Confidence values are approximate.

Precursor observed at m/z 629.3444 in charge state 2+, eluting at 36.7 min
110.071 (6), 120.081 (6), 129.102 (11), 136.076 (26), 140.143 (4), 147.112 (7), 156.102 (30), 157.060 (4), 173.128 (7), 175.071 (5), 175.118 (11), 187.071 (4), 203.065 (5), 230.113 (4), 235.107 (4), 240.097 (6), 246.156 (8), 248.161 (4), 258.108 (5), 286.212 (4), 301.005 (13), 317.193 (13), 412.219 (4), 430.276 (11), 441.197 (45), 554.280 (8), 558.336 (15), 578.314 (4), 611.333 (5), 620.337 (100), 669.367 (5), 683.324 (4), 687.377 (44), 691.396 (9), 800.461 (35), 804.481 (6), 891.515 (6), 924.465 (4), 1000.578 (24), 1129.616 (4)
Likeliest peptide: QEK(+72.02)LEQLAAR - probable, 90%
Mods: lactylation on K3; Elemental formula: C53H92N16O19; Theoretical neutral mass: 1256.6725 Da; Intensity explained: 66%; Backbone bonds with an ion: 9 of 9; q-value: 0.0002
Peak identities: 620.337 parent-H2O++; 441.197 b3-NH3; 687.377 y6; 800.461 y7; 1000.578 y8; 558.336 y5; 317.193 y3; 175.118 y1; 430.276 y4; 554.280 b4-NH3; 246.156 y2; 240.097 b2-H2O; 258.108 b2; 669.367 y6-H2O; 924.465 b7-NH3; 1129.616 y9; 683.324 b5-NH3; 230.113 a2

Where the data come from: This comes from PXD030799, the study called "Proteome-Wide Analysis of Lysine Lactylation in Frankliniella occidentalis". Organism of origin: Frankliniella sp. BIOUG14947-G11. Sample conditions: material: whole insect; extract: anti-lactyllysine immunoaffinity enrichment. The protease used was trypsin. Instrument: Q Exactive HF, HCD.